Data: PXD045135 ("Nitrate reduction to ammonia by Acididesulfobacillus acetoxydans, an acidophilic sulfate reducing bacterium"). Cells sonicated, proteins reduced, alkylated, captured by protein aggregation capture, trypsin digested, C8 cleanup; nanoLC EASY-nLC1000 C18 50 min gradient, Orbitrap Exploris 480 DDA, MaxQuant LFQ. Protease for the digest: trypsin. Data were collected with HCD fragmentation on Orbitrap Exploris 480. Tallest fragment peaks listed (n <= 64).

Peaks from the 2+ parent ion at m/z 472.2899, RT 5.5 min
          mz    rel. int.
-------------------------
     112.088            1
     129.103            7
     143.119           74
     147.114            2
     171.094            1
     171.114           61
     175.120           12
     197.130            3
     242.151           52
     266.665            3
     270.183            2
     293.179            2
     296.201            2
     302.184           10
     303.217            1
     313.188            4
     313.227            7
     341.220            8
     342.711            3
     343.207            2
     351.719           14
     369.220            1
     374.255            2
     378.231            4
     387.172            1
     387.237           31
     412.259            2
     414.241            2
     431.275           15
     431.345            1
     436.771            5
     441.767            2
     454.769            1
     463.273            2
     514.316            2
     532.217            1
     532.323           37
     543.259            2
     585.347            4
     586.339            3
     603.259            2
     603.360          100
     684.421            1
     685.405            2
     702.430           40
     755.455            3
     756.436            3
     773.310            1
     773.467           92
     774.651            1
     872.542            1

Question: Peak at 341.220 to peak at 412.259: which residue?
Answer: The match is alanine (A): gap 71.039, residue mass 71.037.

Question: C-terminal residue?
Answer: Arginine, R.

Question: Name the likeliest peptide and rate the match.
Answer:
1. AVAVATGAKR, 99%

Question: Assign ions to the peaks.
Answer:
  112.09 immonium R-NH3
  143.12 a2+
  171.11 b2+
  175.12 y1+
  242.15 b3+
  266.67 y5++
  270.18 internal VAV
  293.18 y6-H2O++
  302.18 y6++
  303.22 y2+
  313.23 a4+
  341.22 b4+
  342.71 y7-H2O++
  343.21 y7-NH3++
  351.72 y7++
  374.26 y3+
  378.23 y8-H2O++
  387.24 y8++
  412.26 b5+
  431.28 y4+
  436.77 y9++
  514.32 y5-H2O+
  532.32 y5+
  585.35 y6-H2O+
  586.34 y6-NH3+
  603.36 y6+
  684.42 y7-H2O+
  685.41 y7-NH3+
  702.43 y7+
  755.46 y8-H2O+
  756.44 y8-NH3+
  773.47 y8+
  872.54 y9+

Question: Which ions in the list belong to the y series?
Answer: y1, y2, y3, y4, y5, y6, y7, y8 and y9.

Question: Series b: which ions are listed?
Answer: b2, b3, b4 and b5.

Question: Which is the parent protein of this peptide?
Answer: Ketoisovalerate oxidoreductase subunit VorA (DEACI_0622, A0A8S0XAK0), residues 72 to 81.